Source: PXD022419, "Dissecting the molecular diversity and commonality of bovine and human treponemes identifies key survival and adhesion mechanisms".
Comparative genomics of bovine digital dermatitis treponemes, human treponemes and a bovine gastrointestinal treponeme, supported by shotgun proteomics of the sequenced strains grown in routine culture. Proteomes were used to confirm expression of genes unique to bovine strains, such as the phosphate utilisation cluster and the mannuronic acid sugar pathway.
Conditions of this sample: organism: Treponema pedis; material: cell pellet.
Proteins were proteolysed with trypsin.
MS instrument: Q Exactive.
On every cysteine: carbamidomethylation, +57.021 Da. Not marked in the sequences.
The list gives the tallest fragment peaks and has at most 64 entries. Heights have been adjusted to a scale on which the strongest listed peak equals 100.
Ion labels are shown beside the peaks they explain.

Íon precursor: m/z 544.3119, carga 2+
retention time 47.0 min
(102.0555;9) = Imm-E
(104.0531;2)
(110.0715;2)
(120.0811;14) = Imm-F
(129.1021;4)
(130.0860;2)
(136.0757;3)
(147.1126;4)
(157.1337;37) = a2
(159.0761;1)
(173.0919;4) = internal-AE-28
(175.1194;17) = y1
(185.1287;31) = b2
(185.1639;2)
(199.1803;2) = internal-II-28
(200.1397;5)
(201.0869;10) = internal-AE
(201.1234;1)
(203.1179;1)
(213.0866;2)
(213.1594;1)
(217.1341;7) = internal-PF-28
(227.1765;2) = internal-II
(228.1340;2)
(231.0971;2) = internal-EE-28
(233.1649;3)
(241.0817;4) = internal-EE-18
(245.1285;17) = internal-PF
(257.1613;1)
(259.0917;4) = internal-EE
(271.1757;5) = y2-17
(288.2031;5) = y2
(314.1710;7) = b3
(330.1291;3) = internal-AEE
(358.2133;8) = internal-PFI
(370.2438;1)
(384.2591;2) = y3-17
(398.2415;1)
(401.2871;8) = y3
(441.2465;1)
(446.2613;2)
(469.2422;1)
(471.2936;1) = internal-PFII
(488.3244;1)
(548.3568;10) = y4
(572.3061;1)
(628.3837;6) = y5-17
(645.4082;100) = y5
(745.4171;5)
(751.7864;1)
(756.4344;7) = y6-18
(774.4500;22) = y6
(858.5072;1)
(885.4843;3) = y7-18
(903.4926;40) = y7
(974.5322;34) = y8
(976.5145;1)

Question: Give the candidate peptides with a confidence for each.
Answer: LAEEPFIIR
Reliability: 0.99